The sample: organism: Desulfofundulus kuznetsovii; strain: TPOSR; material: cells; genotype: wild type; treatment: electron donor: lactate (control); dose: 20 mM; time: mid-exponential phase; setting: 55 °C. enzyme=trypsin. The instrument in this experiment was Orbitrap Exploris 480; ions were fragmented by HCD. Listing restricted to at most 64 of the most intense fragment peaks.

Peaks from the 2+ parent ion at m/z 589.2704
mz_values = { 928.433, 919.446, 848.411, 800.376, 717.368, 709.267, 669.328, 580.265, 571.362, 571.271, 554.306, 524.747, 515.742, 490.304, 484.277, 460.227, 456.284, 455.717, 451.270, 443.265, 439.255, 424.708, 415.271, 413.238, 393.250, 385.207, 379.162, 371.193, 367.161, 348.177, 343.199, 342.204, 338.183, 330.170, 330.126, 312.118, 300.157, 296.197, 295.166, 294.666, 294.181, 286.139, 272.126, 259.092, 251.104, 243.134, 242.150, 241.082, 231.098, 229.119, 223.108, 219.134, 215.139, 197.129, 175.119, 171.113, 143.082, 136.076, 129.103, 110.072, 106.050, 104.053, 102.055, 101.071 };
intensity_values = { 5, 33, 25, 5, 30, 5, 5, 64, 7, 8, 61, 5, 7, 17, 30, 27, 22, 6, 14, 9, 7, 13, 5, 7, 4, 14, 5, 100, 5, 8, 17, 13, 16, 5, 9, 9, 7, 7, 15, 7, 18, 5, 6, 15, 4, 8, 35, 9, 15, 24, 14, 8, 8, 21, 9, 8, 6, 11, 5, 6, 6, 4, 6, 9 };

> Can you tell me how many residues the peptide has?
9 residues.

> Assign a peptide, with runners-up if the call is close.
{"EEAMEHIYR": 0.99}

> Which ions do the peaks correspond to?
a1 102.055, Imm-M 104.053, Imm-H 110.072, Imm-Y 136.076, y1 175.119, a2 231.098, b2-H2O 241.082, b2 259.092, y4²⁺ 294.666, b3-H2O 312.118, b3 330.126, y2 338.183, y6²⁺ 424.708, y3 451.270, y7²⁺ 460.227, y8-H2O²⁺ 515.742, y8²⁺ 524.747, precursor-H2O²⁺ 580.265, b6-H2O 709.267, y5 717.368, y6 848.411, y7 919.446

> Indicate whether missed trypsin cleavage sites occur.
None were missed.

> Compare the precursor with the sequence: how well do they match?
The calculated value is m/z 589.2690, and the resulting error is +2.5 ppm.

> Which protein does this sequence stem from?
Gamma-glutamyl phosphate reductase (proA, A0A1M4WXN5, Desulfofundulus australicus), residues 329 to 337; number of other genes with the same peptide: 1.

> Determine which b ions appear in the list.
b2 and b3.